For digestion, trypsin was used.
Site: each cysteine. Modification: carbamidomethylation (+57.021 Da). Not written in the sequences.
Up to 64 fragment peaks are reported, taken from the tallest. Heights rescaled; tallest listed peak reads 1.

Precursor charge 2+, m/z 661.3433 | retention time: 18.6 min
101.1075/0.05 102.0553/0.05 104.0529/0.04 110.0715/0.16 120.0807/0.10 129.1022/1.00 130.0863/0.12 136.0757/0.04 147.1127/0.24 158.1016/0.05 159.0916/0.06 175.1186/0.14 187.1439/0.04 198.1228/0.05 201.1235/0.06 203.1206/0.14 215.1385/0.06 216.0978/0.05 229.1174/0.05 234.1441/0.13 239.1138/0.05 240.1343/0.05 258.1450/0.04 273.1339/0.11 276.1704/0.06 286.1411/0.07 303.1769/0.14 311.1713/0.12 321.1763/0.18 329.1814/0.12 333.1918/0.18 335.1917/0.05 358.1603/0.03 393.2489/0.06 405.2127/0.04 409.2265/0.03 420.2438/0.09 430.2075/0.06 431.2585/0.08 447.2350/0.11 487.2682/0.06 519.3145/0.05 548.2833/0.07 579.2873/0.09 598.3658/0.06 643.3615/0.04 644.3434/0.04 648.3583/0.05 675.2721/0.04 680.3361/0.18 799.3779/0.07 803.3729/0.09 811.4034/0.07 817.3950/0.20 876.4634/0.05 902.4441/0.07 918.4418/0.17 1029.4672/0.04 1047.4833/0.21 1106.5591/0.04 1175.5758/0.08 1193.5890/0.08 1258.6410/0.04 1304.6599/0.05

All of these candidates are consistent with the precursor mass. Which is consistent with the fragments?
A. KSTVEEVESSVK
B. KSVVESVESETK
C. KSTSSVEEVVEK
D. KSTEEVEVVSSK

D

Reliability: near certain
Labelled peaks:
101.1075: a1
102.0553: imm(E)
129.1022: y1-H2O
130.0863: y1-NH3
147.1127: y1
198.1228: b2-H2O
234.1441: y2
321.1763: y3
358.1603: internal EEV
420.2438: y4
519.3145: y5
579.2873: b11-H2O++
648.3583: y6
803.3729: b7
876.4634: y8
902.4441: b8
1106.5591: y10
1175.5758: b11
1193.5890: y11